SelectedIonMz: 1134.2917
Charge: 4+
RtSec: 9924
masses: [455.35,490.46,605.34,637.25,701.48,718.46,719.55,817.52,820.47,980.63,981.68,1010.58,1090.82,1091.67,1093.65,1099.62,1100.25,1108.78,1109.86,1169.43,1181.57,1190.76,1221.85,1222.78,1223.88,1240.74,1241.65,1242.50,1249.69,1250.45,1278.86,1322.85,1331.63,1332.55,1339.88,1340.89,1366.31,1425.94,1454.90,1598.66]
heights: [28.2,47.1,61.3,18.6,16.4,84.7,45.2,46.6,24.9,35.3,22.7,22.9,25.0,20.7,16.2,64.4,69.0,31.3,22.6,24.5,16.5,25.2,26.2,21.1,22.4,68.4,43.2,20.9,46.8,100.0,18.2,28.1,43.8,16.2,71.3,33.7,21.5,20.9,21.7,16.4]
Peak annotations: 455.35: b4+ | 490.46: y2+ | 605.34: y3+ | 701.48: y4-NH3+ | 718.46: y4+ | 719.55: y4+ isotope | 817.52: y5+ | 820.47: y12++ | 980.63: y6+ | 981.68: y6+ isotope | 1090.82: y7-H2O+ or y18-H2O++ | 1099.62: y18++ or a10+ | 1108.78: y7+ | 1109.86: y7+ isotope | 1169.43: b21++ | 1221.85: y8+ | 1222.78: y8+ isotope | 1240.74: b11+ | 1241.65: b11+ isotope | 1249.69: y21++ | 1278.86: y9+ | 1322.85: b12-NH3+ or y22-NH3++ | 1339.88: b12+ | 1340.89: b12+ isotope | 1454.90: b13+ | 1598.66: y27++
Rank 1: NQLVSLSEQQLVDC(+57.02)ATSYGNEGC(+57.02)NGGLMTEGIQYVIDNK(+229.16)
Match confidence: 90%
Theoretical neutral mass: 4533.1301 Da; Precursor error: +1.7 ppm; Share of listed intensity explained: 69%; Cleavages seen: 15 of 38; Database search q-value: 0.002; From protein: Cysteine proteinase 3 (PAPYR_4422, A0ABQ8UKC4); Neutral mass: 4533.138 Da; Stretches of unproven order: N1-V4, S5-L11, C14-Y18, G19-E21, G22-L27, M28-E30, N38-K39

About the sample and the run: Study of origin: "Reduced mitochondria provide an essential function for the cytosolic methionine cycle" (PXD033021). The sample under study is from Paratrimastix pyriformis. Sample conditions: material: cells; tmt channels: differential centrifugation subcellular fractions (LOPIT). Digest: trypsin. Instrument = Orbitrap Fusion; fragmentation = CID. Fragments were measured at unit resolution, so match them within 0.5 m/z.